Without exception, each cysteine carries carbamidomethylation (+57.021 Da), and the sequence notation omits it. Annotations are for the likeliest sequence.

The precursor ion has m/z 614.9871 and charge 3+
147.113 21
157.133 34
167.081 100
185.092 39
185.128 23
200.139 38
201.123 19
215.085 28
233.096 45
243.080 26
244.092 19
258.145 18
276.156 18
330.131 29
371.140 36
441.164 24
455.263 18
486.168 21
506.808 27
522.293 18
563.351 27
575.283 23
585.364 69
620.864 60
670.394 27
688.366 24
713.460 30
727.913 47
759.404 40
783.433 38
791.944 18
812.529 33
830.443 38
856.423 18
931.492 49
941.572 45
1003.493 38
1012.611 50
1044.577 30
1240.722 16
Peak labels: y1 at 147.113, y2 at 276.156, y5 at 585.364, y6 at 713.460, y7 at 812.529, y8 at 941.572, y9 at 1012.611, y9²⁺ at 506.808, y10²⁺ at 563.351, y11 at 1240.722, y11²⁺ at 620.864, y12²⁺ at 670.394, y13²⁺ at 727.913, y14²⁺ at 791.944, y2-H2O at 258.145, y14-NH3²⁺ at 783.433, b2-H2O at 243.080, b3-H2O at 371.140, b4-H2O at 486.168, a2 at 233.096, internal LA-CO at 157.133, internal LA at 185.128, internal QD at 244.092, internal DVD at 330.131
ID: EMQDVDLAEVKPLVEK
Certainty: 99%
Mods: none
Chemical formula: C80H135N19O28S
Monoisotopic mass: 1841.9445 Da
Precursor error: -2.7 ppm
Cleavages seen: 12 of 15
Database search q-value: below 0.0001
Protein: Protein NDRG1 (NDRG1, Q92597)
Precursor neutral mass: 1841.939 Da

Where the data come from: Material from Homo sapiens was analysed. The sample was digested using trypsin. Spectra from Orbitrap Fusion Lumos.